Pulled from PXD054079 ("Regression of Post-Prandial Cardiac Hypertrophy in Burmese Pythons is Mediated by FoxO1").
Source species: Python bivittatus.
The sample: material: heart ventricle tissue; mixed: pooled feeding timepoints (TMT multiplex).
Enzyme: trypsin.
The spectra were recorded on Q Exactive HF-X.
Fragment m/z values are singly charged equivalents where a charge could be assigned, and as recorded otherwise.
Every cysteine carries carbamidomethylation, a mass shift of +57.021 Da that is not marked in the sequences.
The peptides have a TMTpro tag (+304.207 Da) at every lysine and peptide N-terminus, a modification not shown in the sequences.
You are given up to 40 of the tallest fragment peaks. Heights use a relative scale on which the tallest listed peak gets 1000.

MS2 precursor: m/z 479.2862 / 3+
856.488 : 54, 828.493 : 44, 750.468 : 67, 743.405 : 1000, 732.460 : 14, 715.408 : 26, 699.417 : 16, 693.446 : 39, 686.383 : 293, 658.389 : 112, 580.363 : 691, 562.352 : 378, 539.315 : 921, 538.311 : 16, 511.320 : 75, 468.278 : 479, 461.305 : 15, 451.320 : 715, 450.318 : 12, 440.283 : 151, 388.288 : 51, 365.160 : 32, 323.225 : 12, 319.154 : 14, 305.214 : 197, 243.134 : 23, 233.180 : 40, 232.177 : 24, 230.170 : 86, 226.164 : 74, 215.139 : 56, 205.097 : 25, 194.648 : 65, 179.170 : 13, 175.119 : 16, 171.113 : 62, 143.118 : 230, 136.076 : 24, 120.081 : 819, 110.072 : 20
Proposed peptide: YAFGLEK
Assignment confidence: 99%
Other candidates: n/a
Modifications: only the fixed ones; Chemical formula: C56[13C]14H108N10[15N]4O17; Precursor mass error: -0.0 ppm; Intensity explained: 94%; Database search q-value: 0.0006; Protein: NADH dehydrogenase [ubiquinone] 1 alpha subcomplex subunit 2 (NDUFA2, A0A9F5J3Q8); Position in protein: 72-78; Protein's organism: Python bivittatus; Stretches of unproven order: none
Ions assigned: 120.081 (imm(F)) | 136.076 (imm(Y)) | 143.118 (int. GL-CO) | 171.113 (int. GL) | 205.097 (int. FG) | 215.139 (int. LE-CO) | 226.164 (y1++) | 243.134 (int. LE) | 305.214 (intact tag) | 440.283 (a1) | 451.320 (y1) | 468.278 (b1) | 511.320 (a2) | 539.315 (b2) | 562.352 (y2-H2O) | 580.363 (y2) | 658.389 (a3) | 686.383 (b3) | 693.446 (y3) | 715.408 (a4) | 732.460 (y4-H2O) | 743.405 (b4) | 750.468 (y4) | 828.493 (a5) | 856.488 (b5)